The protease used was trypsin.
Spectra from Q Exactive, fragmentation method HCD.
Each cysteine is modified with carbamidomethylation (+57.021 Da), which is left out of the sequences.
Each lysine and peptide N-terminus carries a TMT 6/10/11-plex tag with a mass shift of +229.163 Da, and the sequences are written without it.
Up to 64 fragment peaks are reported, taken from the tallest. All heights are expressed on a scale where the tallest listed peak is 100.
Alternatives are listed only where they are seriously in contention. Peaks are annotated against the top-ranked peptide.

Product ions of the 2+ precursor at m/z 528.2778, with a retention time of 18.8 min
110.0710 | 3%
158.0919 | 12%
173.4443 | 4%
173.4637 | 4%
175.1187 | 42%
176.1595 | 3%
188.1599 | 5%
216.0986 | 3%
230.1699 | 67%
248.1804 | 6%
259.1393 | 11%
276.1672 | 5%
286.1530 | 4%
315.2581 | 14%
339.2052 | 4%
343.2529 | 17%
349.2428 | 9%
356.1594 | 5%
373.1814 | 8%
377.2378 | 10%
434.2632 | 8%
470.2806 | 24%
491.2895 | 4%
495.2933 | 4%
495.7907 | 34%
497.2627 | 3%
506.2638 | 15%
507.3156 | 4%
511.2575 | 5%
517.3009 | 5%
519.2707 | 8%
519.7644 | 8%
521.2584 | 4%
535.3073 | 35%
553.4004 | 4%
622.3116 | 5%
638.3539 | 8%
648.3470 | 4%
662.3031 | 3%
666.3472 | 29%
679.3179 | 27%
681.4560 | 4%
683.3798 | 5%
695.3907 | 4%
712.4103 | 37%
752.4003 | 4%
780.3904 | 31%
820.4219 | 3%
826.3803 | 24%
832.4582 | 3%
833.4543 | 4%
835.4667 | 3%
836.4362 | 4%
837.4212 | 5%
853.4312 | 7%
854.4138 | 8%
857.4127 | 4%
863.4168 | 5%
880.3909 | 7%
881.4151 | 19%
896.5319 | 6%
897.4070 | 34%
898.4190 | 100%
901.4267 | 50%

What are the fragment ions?
y1 (175.1187); y2 (276.1672); y6 (679.3179); b1 (377.2378); b2 (434.2632); b3 (535.3073); b4 (666.3472); b5 (780.3904); y1-NH3 (158.0919); y2-NH3 (259.1393); y3-NH3 (373.1814); b3-H2O (517.3009); a1 (349.2428); a3 (507.3156); a4 (638.3539); a5 (752.4003); p-H2O^2+ (519.2707); p-NH3^2+ (519.7644); intact tag (230.1699)

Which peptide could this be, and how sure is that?
FGTMNTR 99%

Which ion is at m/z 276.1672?
m/z 276.1672, ion y2, the last 2 residues (TR), charge 1+.